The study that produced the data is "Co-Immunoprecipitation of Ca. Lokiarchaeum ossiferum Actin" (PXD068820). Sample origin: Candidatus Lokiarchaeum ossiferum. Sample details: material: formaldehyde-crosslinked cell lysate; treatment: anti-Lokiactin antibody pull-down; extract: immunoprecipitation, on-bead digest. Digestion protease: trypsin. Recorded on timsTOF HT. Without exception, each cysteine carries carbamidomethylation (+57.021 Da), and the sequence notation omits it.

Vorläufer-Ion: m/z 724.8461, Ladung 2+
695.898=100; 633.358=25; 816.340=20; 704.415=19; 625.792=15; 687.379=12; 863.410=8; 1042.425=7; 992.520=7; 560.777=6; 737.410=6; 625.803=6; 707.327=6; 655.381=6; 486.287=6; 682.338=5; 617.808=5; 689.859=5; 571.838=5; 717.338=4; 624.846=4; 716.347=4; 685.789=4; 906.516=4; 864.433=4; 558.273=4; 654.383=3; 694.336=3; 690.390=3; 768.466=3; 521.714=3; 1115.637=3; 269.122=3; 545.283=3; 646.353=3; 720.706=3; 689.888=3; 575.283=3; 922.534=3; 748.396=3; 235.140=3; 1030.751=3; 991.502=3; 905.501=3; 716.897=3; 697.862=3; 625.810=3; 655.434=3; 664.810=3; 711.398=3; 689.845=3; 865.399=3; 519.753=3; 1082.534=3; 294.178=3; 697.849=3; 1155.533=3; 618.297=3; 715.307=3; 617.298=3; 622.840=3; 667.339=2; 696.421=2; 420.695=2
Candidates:
#1 DVNEKDDPEIFK: 99%
Theoretical neutral mass: 1447.6831 Da | Explained intensity: 23% | Source protein: Phosphoenolpyruvate carboxykinase [GTP] (pckG, A0ABY6HWC6) | Organism: Candidatus Lokiarchaeum | Order not shown by the fragments: P8-E9, F11-K12
Explained peaks: 294.178 = y2, 633.358 = y5, 748.396 = y6, 863.410 = y7, 991.502 = y8, 560.777 = y9++, 617.808 = y10++, 667.339 = y11++, 816.340 = b7, 1042.425 = b9, 521.714 = b9++, 1155.533 = b10, 716.347 = parent-NH3++